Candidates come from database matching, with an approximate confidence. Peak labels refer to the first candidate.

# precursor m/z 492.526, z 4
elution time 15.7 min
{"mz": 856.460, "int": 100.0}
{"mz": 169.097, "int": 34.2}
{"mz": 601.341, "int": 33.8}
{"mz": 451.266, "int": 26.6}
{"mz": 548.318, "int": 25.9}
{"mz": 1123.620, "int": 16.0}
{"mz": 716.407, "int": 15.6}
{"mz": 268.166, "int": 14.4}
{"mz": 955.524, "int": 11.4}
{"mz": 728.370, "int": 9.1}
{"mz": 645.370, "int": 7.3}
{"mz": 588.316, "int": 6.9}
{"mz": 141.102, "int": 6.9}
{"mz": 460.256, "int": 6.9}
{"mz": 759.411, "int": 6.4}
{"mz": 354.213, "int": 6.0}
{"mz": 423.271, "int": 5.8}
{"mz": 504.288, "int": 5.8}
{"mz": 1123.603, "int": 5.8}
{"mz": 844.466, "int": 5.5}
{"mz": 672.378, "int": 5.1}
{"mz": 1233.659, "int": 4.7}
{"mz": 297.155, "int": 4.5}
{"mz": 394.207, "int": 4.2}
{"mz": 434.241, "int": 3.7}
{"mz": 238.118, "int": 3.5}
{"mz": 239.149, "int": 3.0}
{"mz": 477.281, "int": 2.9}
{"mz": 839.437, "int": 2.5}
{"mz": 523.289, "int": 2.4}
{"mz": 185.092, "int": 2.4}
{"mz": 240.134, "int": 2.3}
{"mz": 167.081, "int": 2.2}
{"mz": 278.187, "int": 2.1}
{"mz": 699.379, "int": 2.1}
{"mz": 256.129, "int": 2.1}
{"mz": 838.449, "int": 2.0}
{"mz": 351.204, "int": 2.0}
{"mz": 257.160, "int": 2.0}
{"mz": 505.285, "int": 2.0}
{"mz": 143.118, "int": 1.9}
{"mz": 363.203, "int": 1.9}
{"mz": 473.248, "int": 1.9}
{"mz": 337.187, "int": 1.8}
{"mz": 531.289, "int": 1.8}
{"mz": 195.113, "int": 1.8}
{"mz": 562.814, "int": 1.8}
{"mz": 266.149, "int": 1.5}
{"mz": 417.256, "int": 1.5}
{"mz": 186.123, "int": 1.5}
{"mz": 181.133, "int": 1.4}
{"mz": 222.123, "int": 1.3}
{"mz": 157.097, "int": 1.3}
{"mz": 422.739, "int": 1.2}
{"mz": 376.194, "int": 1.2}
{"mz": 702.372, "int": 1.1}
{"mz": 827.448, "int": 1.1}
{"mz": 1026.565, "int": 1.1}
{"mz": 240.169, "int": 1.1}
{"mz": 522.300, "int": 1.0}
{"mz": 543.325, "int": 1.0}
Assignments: {"157.10": "internal-PS-CO", "167.08": "internal-PS-H2O", "169.10": "b3-NH3(2+)", "185.09": "internal-PS", "195.11": "internal-PP", "238.12": "internal-PSA-H2O", "239.15": "b2-H2O", "240.13": "b2-NH3", "256.13": "internal-PSA", "257.16": "b2", "266.15": "b5-NH3(2+)", "268.17": "internal-PAV", "297.16": "internal-PAQ", "337.19": "b3-NH3", "354.21": "b3", "363.20": "internal-PPPA", "394.21": "internal-PPAQ", "417.26": "y4", "422.74": "b8(2+)", "423.27": "a4", "434.24": "b4-NH3", "451.27": "b4", "460.26": "internal-PPPPA", "504.29": "y5", "523.29": "internal-PAVPSA", "531.29": "b5-NH3", "548.32": "b5", "588.32": "internal-PPPPAQ", "601.34": "y6", "645.37": "b6", "672.38": "y7", "699.38": "b7-NH3", "716.41": "b7", "759.41": "y8", "838.45": "y9-H2O", "839.44": "y9-NH3", "844.47": "b8", "856.46": "y9", "955.52": "y10", "1026.57": "y11", "1123.62": "y12", "1233.66": "y13-H2O"}
What it could be:
#1 KQPPPPAQPAVPSAPSGGRK (prob. 99%)
Modified residues: none | Elemental formula: C87H143N27O25 | Bonds covered: 15 of 19 | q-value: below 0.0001 | Source protein: mRNA decay factor PAT1 domain-containing protein (SMACR_04662, A0A8S8ZVE5) | Residues: 173-192 | Taxon: Sordaria macrospora | Order not fixed by the main ion series: K1-Q2, G17-K20

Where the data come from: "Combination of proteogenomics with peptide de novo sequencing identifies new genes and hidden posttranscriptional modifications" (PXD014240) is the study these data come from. The sample was taken from Sordaria macrospora. Conditions of this sample: strain: R19027 (wild type); genotype: wild type; genome: PRJNA391581; material: mycelium; time: 7 days; medium: BMM liquid medium; method: trypsin digestion, pH 8. Enzyme: trypsin.